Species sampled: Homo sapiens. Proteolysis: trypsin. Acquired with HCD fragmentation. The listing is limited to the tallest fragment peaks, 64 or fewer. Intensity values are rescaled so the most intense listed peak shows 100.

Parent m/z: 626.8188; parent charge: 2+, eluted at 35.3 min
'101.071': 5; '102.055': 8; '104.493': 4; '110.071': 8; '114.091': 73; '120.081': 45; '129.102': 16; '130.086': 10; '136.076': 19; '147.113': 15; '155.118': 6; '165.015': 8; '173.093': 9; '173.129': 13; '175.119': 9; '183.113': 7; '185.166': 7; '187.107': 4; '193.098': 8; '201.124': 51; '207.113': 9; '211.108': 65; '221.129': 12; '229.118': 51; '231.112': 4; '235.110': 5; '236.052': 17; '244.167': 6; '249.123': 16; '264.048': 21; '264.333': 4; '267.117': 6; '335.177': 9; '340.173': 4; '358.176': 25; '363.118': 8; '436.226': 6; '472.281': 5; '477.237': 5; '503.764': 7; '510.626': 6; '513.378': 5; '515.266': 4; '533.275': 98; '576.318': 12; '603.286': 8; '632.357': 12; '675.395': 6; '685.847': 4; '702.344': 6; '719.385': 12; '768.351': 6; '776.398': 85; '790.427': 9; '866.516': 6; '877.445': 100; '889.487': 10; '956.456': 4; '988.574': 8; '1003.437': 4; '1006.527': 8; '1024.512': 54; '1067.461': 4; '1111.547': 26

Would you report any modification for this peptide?
Yes. Mods: acetylation on the N-terminus.

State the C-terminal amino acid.
It is lysine (K).

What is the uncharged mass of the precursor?
1251.623 Da, where the mass equals 2 times (m/z − 1.00728).

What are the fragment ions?
a1 114.091
Imm-F 120.081
y1-H2O 129.102
y1-NH3 130.086
y1 147.113
int(SV) 187.107
a2 201.124
int(SF-CO) 207.113
b2-H2O 211.108
int(FT-CO) 221.129
b2 229.118
int(FT-H2O) 231.112
int(SF) 235.110
int(FT) 249.123
y3 335.177
b3-H2O 358.176
y4 436.226
b4 477.237
y5-H2O 515.266
y5 533.275
b6-H2O 603.286
b7-H2O 702.344
y7 719.385
y8 776.398
y9 877.445
y10 1024.512
y11 1111.547

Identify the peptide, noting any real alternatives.
[Acetyl]-VSFTGSVPTGMK
Est. probability: 99%

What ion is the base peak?
m/z 877.445 is assigned as y9, that is, the last 9 residues (TGSVPTGMK), charge 1+.